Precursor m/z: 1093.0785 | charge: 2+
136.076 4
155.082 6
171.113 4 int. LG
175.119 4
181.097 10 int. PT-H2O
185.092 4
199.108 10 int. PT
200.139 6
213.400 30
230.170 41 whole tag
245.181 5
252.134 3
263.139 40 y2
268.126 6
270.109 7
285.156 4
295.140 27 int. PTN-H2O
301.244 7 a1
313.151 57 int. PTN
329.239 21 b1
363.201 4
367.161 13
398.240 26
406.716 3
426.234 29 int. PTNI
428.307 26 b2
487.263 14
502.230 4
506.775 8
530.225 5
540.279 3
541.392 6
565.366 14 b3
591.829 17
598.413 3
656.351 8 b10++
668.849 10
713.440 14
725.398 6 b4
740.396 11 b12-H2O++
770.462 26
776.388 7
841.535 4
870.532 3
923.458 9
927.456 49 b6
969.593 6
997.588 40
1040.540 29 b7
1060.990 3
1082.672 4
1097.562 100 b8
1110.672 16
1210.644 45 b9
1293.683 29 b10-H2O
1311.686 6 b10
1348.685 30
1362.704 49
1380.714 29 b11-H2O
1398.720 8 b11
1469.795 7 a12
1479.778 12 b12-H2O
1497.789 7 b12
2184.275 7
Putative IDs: {"(tmt)-VVHC(cam)SDLGLTSVPTNIPF": "99%"}
Monoisotopic mass: 2184.1452 Da
Error: -1.3 ppm
Bonds covered: 12 of 17
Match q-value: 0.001
Protein match: Asporin (ASPN, Q9BXN1)
Position in protein: 85-102
Protein's organism: Homo sapiens
Neutral mass: 2184.142 Da
Termini: one end was not made by the enzyme
Residues the ladder does not order: S5-D6, P13-I16, P17-F18

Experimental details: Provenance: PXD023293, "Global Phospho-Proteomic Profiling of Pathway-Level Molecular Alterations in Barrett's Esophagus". Material from Homo sapiens was analysed. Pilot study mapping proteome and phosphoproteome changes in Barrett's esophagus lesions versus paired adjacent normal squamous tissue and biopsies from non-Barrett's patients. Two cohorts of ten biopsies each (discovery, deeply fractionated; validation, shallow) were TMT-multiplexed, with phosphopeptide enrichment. Experimental condition: material: esophageal biopsy; multiplexed: Barrett's esophagus, paired adjacent normal and non-Barrett's control biopsies. The digest was prepared with trypsin. MS/MS acquired on Q Exactive HF-X. Multiply charged fragments may be listed at their singly charged m/z, since the data were charge-deconvoluted.